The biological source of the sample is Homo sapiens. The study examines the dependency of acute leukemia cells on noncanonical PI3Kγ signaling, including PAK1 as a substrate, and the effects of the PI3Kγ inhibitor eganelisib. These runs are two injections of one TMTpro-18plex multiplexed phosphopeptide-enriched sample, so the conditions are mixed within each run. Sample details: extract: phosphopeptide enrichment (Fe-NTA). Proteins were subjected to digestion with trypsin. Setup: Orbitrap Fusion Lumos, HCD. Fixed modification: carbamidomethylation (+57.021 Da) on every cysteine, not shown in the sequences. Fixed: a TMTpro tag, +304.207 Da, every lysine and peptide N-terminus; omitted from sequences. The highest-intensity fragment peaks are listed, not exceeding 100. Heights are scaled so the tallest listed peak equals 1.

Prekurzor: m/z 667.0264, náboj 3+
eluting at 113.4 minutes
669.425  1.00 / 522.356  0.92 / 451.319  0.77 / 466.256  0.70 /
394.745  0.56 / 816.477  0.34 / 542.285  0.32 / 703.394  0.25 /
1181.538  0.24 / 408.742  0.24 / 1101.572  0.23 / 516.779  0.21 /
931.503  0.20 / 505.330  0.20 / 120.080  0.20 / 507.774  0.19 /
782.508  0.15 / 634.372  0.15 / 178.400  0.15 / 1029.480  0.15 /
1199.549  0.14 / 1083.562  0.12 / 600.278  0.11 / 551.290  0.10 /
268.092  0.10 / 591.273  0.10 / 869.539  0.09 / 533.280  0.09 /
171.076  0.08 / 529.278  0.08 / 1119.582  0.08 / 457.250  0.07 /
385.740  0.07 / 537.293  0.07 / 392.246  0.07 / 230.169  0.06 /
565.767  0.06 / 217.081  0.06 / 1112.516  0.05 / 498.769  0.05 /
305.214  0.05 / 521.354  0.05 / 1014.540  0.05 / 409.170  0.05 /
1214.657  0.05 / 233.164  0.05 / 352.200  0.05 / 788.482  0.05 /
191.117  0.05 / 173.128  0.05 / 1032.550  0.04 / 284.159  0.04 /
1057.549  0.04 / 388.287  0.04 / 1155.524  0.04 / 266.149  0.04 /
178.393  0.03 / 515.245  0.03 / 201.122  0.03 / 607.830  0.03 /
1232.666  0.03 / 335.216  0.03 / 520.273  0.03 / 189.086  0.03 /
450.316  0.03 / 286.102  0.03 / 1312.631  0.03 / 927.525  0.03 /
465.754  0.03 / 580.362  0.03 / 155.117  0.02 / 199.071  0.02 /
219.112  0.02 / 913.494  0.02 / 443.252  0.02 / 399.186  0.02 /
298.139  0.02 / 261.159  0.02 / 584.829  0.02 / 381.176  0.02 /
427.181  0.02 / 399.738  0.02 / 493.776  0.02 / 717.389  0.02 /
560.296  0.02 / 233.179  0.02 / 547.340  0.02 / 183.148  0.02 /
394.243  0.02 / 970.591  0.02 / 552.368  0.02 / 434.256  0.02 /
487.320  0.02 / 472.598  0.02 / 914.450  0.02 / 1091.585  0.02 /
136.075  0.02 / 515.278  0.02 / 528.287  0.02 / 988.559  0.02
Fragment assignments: y1 +K (451.319), y2 +A (522.356), y3 +F (669.425), y3++ (335.216), y4 +L (782.508), y5 +S (869.539), y6 +T (970.591), b1 +S (392.246), b2 +L (505.330), b3 +E (634.372), b5 +S[+79.9663]L (914.450), b6 +D (1029.480), b2-H2O (487.320), b4-H3PO4 (703.394), b5-H3PO4 (816.477), b6-H3PO4 (931.503), b7-H3PO4 (1032.550), b7-H2O (1112.516), b8-H3PO4 (1119.582), b8-H2O (1199.549), b9-H3PO4 (1232.666), b9-H2O (1312.631), internal-TS-H2O (171.076), internal-SL-CO (173.128), internal-TS (189.086), internal-FA-CO (191.117), internal-DT-H2O (199.071), internal-SL (201.122), internal-DT (217.081), internal-FA (219.112), internal-LF-CO (233.164), internal-LF (261.159), immonium F (120.080), tag ion (305.214)
Likeliest peptide: SLES[+79.9663]LDTSLFAK
Confidence in the match: 99%
Alternative assignments: none
Modifications: phosphorylation on S4
Chemical formula: C74[13C]14H146N15[15N]4O30P
Calculated monoisotopic mass: 1998.0572 Da
Matched intensity: 51%
Bond coverage: 10 of 11
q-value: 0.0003
Protein's organism: Homo sapiens